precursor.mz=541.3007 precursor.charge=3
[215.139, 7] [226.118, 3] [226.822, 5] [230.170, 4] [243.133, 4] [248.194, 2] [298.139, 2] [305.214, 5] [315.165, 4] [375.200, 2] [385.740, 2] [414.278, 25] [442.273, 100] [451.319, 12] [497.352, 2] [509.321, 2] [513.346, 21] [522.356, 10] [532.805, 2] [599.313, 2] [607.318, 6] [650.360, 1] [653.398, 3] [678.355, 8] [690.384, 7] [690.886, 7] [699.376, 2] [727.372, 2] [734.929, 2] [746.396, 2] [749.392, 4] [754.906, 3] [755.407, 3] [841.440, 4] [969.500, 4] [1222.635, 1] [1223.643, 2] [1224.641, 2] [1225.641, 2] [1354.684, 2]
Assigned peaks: 451.319: y(1) | 522.356: y(2) | 653.398: y(3) | 690.384: y(9)++ | 754.906: y(10)++ | 243.133: b(2) | 841.440: b(7) | 969.500: b(8) | 746.396: y(10)-NH3++ | 215.139: a(2) | 305.214: whole tag | 690.886: y(9)++ 13C | 755.407: y(10)++ 13C
Ranking:
1. LEALREEQMAK[+304.2071] (prob. 99%)
Modifications: a TMTpro tag on K11; Molecular formula: C63[13C]7H121N17[15N]2O22S; Mass error: -1.7 ppm; Intensity explained: 25%; Bond coverage: 6 of 10; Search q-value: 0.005; Neutral mass: 1620.880 Da; Order not shown by the fragments: A3-E7

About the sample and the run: enzyme=trypsin. The instrument was Orbitrap Fusion Lumos.